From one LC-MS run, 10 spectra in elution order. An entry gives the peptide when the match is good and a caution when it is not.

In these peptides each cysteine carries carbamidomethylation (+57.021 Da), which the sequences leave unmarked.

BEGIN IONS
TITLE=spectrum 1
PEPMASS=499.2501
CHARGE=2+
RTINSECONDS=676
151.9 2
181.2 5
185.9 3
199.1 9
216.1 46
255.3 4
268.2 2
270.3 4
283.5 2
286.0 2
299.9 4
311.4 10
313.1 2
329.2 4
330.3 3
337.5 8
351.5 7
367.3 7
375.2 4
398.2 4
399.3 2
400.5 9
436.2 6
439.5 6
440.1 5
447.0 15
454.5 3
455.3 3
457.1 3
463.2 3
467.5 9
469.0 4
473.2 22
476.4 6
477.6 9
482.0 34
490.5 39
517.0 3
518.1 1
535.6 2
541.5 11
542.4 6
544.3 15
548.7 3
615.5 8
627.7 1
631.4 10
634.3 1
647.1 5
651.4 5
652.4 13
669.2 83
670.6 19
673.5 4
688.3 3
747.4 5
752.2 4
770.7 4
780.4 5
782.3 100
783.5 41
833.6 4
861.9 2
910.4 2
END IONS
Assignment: SQIQSSGYK
Estimated confidence: 0.99
Explained intensity: 59%
Fragment ions: 782.3 = y7, 669.2 = y6, 216.1 = b2, 783.5 = y7 iso1, 490.5 = p-H2O++, 544.3 = b5, 652.4 = y6-NH3, 541.5 = y5, 631.4 = b6, 199.1 = b2-NH3, 367.3 = y3, 436.2 = y4-H2O, 651.4 = y6-H2O, 329.2 = b3, 688.3 = b7, 457.1 = b4

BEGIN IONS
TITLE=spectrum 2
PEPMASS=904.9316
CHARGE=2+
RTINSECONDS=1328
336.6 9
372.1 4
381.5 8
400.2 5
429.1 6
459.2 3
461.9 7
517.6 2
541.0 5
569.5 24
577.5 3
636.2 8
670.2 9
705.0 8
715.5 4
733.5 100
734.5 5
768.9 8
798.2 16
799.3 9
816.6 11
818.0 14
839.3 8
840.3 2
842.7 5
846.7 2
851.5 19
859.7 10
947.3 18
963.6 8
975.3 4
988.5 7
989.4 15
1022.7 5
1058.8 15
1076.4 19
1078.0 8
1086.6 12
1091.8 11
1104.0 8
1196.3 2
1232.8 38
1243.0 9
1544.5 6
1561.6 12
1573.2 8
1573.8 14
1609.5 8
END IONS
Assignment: SLSCEKEELPECVTK
Estimated confidence: 0.99
Explained intensity: 32%
Fragment ions: 733.5 = y6, 1232.8 = y10, 1086.6 = y9-H2O, 963.6 = b8, 734.5 = y6 iso1, 715.5 = y6-H2O, 577.5 = b5, 846.7 = y7

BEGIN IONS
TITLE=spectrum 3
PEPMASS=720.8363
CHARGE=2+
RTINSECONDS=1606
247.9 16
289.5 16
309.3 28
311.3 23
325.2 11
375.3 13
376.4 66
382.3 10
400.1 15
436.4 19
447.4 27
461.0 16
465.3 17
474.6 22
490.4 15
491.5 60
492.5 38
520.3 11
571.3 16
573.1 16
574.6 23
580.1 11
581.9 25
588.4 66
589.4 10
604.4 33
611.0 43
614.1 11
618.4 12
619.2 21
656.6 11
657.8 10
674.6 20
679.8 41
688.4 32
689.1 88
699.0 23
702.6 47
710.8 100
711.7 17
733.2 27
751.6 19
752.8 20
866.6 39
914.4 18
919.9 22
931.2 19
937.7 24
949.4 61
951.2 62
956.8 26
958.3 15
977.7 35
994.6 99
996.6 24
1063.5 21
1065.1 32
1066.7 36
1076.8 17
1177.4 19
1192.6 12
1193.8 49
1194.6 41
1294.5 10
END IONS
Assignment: M[Oxidation]VQAQDFIDSNR as its M+1 isotope
Estimated confidence: 0.99
Explained intensity: 26%
Protein match: Uncharacterized protein (CLNEO_25370, A0A136WBX8)
Protein positions: 32-43
Fragment ions: 994.6 = y8, 376.4 = y3 or y6++, 949.4 = b8, 491.5 = y4, 1193.8 = y10, 866.6 = y7, 604.4 = y5, 574.6 = b5, 751.6 = y6, 289.5 = y2, 375.3 = b3

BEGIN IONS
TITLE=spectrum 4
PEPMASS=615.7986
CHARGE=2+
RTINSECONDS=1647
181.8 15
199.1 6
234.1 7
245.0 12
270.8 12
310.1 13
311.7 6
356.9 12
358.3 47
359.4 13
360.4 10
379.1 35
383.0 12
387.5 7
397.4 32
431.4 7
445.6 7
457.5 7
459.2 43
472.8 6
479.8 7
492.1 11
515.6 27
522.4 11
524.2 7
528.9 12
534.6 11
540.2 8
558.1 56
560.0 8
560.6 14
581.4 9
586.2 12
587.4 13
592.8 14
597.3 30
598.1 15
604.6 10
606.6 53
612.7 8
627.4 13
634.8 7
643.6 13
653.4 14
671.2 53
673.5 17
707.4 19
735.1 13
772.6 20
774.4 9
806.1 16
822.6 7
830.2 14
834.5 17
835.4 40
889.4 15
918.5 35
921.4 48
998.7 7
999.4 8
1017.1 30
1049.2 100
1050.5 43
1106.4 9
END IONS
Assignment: VDDEVIYSKY
Estimated confidence: 0.99
Explained intensity: 33%
Protein match: Co-chaperonin GroES (groS, A0A1F2PE24)
Protein positions: 60-69
Fragment ions: 558.1 = b5, 671.2 = b6, 606.6 = p-H2O++, 921.4 = b8, 459.2 = b4, 397.4 = y3, 772.6 = y6, 834.5 = b7, 673.5 = y5, 653.4 = b6-H2O, 310.1 = y2, 999.4 = y8-NH3, 540.2 = b5-H2O, 431.4 = a4, 998.7 = y8-H2O

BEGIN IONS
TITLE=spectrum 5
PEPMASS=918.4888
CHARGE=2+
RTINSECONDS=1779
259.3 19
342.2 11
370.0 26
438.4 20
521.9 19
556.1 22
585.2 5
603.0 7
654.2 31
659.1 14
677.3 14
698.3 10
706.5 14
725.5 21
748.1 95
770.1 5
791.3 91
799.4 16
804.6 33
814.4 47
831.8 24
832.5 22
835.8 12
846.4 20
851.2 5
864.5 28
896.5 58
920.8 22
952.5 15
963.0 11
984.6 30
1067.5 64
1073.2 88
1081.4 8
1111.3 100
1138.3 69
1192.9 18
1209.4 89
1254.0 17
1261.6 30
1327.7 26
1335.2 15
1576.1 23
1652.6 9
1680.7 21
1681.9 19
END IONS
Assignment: AAVDAGAAAADKVGQVVSVH
Estimated confidence: 0.99
Explained intensity: 43%
Protein match: Ethanolamine utilization microcompartment protein EutM (pduA_1, A0A1F2PGB8)
Protein positions: 56-75
Fragment ions: 1111.3 = b13, 748.1 = b17++, 791.3 = b18++, 1209.4 = y12, 1138.3 = y11, 1067.5 = y10, 556.1 = b7, 1680.7 = b19, 952.5 = y9, 342.2 = y3, 698.3 = b9 or b16++, 585.2 = b14++

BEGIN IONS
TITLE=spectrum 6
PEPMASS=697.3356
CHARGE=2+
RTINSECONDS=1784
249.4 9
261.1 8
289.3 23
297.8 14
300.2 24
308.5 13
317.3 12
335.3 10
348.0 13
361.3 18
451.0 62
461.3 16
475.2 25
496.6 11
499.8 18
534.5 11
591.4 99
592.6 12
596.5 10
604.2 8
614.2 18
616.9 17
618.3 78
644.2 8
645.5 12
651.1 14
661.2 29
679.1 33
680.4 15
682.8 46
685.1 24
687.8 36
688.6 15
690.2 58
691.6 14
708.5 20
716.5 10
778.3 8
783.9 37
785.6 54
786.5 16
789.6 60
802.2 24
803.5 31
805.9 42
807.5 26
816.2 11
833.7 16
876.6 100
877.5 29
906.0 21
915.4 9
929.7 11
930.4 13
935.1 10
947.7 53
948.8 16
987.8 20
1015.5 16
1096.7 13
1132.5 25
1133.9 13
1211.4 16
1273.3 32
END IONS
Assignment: MENAASVVMVDAR as its M+1 isotope
Estimated confidence: 0.99
Explained intensity: 35%
Protein match: Large ribosomal subunit protein uL10 (rplJ, A0A136WBR7)
Protein positions: 18-30
Fragment ions: 876.6 = y8, 591.4 = y5, 789.6 = y7, 690.2 = y6, 947.7 = y9, 687.8 = p-H2O++, 877.5 = y8 iso1, 1132.5 = y11, 361.3 = y3, 948.8 = y9 iso1, 1015.5 = b10-NH3, 592.6 = y5 iso1, 929.7 = y9-H2O, 604.2 = b6, 261.1 = b2

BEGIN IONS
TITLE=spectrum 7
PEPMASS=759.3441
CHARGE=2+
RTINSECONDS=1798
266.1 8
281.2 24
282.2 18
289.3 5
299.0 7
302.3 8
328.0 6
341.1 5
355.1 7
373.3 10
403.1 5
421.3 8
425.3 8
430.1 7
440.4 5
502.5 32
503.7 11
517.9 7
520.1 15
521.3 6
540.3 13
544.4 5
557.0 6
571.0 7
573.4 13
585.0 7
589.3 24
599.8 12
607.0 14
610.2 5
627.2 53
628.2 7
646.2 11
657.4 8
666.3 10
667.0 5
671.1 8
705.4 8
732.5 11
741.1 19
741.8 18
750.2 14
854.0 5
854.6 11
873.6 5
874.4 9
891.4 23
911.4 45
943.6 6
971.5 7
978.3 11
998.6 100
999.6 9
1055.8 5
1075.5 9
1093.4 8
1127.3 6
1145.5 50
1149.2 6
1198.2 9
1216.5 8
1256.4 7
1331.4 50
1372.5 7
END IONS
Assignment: SVDAFSGNISDYDK
Estimated confidence: 0.99
Explained intensity: 63%
Protein match: Flavodoxin (CLNEO_22200, A0A136WCU3)
Protein positions: 33-46
Fragment ions: 998.6 = y9, 627.2 = y5, 1331.4 = y12, 1145.5 = y10, 911.4 = y8, 589.3 = b6-H2O, 891.4 = b9, 520.1 = b5, 607.0 = b6, 540.3 = y4, 573.4 = y10++, 599.8 = y11-H2O++, 646.2 = b7-H2O, 978.3 = b10, 666.3 = y12++, 373.3 = b4, 999.6 = y9 iso1, 874.4 = b9-NH3, 1075.5 = b11-H2O, 302.3 = b3, 1216.5 = y11, 425.3 = y3, 1093.4 = b11, 657.4 = y12-H2O++, 628.2 = y5 iso1, 1256.4 = b12, 355.1 = b4-H2O, 521.3 = b5 iso1, 610.2 = y5-NH3

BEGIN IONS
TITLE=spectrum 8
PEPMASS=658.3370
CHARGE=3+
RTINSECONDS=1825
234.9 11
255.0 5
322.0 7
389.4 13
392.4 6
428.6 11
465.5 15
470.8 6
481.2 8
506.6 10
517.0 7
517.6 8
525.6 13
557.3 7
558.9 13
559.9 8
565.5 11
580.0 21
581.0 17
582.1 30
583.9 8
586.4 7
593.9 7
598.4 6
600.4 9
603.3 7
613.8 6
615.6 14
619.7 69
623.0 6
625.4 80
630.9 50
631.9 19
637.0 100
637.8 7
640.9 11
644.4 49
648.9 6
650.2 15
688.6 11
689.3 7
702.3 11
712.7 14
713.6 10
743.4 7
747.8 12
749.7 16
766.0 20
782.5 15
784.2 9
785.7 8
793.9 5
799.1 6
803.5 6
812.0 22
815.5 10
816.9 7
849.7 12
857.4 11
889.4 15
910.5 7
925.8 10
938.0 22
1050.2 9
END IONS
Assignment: VPM[Oxidation]VGTTIPHLVNGEAGAGH
Estimated confidence: 0.55
Close rivals: none of these (confidence 0.45)
Fragment ions: 625.4 = y19+++, 582.1 = b11++, 580.0 = y12++, 766.0 = y16++, 889.4 = y18++, 525.6 = b10++, 702.3 = b7, 688.6 = b13++, 815.5 = y17++ or b8, 816.9 = b16++, 598.4 = y7

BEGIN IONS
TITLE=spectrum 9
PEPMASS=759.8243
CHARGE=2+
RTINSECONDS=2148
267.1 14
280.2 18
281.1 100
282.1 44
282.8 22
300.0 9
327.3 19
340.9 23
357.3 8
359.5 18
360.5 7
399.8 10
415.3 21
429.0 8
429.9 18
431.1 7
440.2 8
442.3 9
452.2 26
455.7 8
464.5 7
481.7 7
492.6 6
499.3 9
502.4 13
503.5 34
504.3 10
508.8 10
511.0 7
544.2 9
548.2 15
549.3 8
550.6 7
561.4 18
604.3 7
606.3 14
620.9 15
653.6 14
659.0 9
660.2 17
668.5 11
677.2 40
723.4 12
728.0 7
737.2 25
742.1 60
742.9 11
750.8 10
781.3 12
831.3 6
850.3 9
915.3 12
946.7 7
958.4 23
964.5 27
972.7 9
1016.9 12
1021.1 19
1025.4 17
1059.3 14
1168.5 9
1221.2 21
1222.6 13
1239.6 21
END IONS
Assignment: AIM[Oxidation]QTCENGFANF
Estimated confidence: 0.99
Explained intensity: 16%
Fragment ions: 964.5 = b8, 958.4 = y8, 1239.6 = b11, 561.4 = b5, 280.2 = y2, 1222.6 = b11-NH3, 781.3 = y7-NH3, 750.8 = p-H2O++, 442.3 = b4-H2O, 1168.5 = b10, 850.3 = b7

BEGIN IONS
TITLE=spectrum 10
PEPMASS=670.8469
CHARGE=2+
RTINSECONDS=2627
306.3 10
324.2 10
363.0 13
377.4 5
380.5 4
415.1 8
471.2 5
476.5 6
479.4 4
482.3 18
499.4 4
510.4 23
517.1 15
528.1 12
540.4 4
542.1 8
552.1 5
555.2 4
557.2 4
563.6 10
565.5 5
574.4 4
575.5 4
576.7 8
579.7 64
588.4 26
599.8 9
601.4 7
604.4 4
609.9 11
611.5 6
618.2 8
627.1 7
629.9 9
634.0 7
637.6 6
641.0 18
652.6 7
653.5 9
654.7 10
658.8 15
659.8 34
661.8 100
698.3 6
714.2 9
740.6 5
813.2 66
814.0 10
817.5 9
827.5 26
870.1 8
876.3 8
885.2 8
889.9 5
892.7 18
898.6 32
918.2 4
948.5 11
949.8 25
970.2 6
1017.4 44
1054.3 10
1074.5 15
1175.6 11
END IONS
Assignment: NGDKVSLVGFGTF
Estimated confidence: 0.99
Explained intensity: 40%
Protein match: DNA-binding protein HU (hup, A0A1F2PLG7)
Protein positions: 38-50
Fragment ions: 661.8 = p-H2O++, 813.2 = b8, 1017.4 = b10, 827.5 = y8, 588.4 = b12++, 1074.5 = b11, 528.1 = y5, 1175.6 = b12, 1054.3 = y10, 324.2 = y3, 714.2 = b7, 415.1 = b4, 601.4 = b6, 627.1 = y6, 471.2 = y4

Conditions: Organisms in this study: Acetobacterium wieringae and Anaerotignum neopropionicum DSM 3847. Conditions of this sample: strain: Acetobacterium wieringae strain JM + Anaerotignum neopropionicum DSM 3847; material: cell pellet; treatment: carbon monoxide with 20 mM acetate; medium: basal medium with 1 mM formate, 0.1 g/L yeast extract, 20 mM acetate, CO/N2/CO2 (50:30:20) headspace; time: day 15; extract: SDS lysate, in-gel trypsin digest; fraction: gel slice 4. The proteins were cleaved with trypsin. Acquisition details: instrument LTQ Orbitrap, fragmentation CID. Expect fragment mass errors of up to 0.5 m/z.